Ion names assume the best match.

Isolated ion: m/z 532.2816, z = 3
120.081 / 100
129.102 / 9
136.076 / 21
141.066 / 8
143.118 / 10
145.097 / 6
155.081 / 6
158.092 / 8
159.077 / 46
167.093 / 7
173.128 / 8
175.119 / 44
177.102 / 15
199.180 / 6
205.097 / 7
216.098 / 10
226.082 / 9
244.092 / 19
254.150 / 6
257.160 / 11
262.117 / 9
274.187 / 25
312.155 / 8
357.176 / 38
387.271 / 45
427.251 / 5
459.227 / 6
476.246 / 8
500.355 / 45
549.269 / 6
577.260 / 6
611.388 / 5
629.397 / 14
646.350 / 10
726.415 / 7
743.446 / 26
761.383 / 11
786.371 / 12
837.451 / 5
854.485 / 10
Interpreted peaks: y(1) +R 175.119; y(2) +V 274.187; y(3) +I 387.271; y(4) +L 500.355; y(5) +E 629.397; y(6) +N 743.446; b(3) +[Carbamidomethyl]-LGE 357.176; b(5) +YG 577.260; y(1)-NH3 158.092; y(2)-NH3 257.160; y(5)-H2O 611.388; y(6)-NH3 726.415; y(7)-H2O++ 427.251; a(1) 143.118; a(5) 549.269; int. GF-CO 177.102; int. GF 205.097; int. NE-CO 216.098; int. NE-H2O 226.082; int. NE 244.092; imm. F 120.081; imm. Y 136.076
Proposed peptides:
  [Carbamidomethyl]-LGEYGFQNELIVR - 70%
Observed mass: 1593.823 Da

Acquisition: Proteins were digested with trypsin. Spectra were recorded on Q Exactive HF using HCD fragmentation.